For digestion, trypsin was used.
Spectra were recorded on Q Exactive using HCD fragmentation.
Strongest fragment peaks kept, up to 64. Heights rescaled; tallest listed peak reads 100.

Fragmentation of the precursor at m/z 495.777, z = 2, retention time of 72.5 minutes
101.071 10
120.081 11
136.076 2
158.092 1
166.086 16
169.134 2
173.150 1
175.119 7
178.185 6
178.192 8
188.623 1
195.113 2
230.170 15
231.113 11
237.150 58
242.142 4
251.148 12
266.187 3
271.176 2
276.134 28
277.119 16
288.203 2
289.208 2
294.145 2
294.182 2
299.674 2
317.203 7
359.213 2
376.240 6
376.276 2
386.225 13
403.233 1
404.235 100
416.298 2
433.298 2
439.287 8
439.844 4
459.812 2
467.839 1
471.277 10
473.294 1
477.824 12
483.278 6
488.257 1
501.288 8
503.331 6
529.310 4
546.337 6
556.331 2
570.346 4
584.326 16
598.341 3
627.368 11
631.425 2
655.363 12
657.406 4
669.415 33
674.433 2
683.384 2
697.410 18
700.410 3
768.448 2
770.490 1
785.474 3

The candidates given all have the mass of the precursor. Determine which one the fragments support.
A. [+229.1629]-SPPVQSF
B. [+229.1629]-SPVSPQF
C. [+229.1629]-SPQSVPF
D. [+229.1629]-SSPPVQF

The answer is D.

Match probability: 99%
Annotation: 101.071 = imm. Q, 120.081 = imm. F, 166.086 = y1, 230.170 = whole tag, 276.134 = y2-H2O, 277.119 = y2-NH3, 289.208 = a1, 294.145 = y2, 294.182 = int(PPV), 317.203 = b1, 376.240 = a2, 386.225 = b2-H2O, 404.235 = b2, 473.294 = a3, 483.278 = b3-H2O, 501.288 = b3, 570.346 = a4, 598.341 = b4, 669.415 = a5, 697.410 = b5